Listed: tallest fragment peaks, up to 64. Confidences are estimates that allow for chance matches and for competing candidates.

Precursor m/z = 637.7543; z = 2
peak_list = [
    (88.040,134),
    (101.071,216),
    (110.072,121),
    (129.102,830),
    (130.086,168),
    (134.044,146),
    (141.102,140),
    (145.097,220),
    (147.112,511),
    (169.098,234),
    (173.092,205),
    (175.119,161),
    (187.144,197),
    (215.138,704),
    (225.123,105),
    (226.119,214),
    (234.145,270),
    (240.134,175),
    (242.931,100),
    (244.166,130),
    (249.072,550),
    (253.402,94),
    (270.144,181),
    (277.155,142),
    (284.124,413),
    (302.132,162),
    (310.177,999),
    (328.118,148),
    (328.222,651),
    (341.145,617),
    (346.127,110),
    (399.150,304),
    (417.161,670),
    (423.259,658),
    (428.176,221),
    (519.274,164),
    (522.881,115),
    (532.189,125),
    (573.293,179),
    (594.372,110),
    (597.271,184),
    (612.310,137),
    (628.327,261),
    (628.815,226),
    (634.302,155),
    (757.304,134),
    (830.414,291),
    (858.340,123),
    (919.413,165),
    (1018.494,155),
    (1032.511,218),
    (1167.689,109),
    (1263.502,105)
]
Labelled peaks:
134.044,y1 +D
249.072,y2 +D
417.161,y4 +PA
532.189,y5 +D
757.304,y7 +PQ
173.092,b2 +TA
302.132,b3 +E
858.340,b8
399.150,y4-H2O
284.124,b3-H2O
145.097,a2
341.145,int(PQD)
428.176,int(SPQD)
88.040,Imm-D
101.071,Imm-Q
Proposed peptides:
- TAEESPQDPADD - 99%
Elemental formula: C50H75N13O26
Precursor mass error: -0.4 ppm
Explained intensity: 31%
Bonds covered: 7 of 11

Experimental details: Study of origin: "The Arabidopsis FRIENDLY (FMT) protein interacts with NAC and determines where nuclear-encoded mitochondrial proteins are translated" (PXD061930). Sample: Arabidopsis thaliana. The sample: material: seedlings; time: 8 days growth, 6 h biotin labelling; medium: liquid medium; extract: streptavidin-purified biotinylated proteins, on-bead trypsin digest. Protein cleavage by trypsin. The instrument was Q Exactive Plus.